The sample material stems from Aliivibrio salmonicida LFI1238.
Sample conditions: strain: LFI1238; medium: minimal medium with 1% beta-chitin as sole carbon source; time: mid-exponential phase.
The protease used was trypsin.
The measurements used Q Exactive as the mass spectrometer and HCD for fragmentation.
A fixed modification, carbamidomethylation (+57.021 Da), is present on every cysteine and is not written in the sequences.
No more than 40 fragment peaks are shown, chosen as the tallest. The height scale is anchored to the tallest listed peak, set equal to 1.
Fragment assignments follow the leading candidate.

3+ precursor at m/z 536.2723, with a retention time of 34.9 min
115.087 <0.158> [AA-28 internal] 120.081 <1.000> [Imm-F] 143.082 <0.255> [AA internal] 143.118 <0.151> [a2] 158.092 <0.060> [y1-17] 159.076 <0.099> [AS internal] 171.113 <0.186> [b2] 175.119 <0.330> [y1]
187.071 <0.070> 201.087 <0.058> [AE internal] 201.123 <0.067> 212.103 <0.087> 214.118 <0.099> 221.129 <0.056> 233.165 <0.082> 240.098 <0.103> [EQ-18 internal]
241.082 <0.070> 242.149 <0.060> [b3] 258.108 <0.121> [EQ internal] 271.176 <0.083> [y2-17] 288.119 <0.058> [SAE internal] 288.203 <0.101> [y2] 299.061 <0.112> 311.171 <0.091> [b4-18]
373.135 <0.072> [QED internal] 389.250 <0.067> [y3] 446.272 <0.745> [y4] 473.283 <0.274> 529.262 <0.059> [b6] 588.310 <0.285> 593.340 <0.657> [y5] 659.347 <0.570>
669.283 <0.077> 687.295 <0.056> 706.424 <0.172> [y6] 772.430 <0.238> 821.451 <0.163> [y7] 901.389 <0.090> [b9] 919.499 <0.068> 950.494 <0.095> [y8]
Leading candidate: VAASAEQEDLFGTIR
Certainty: firm, 99%
Close rivals: -
Formula: C69H111N19O25
Calculated monoisotopic mass: 1605.7999 Da
Matched intensity: 69%
Cleavages seen: 11 of 14
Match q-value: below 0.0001
Protein: Ribosome-associated inhibitor A (raiA, B6EGD2)
Location: 63-77
Neutral mass: 1605.795 Da
Residues whose order the peaks leave open: V1-A2, S4-E6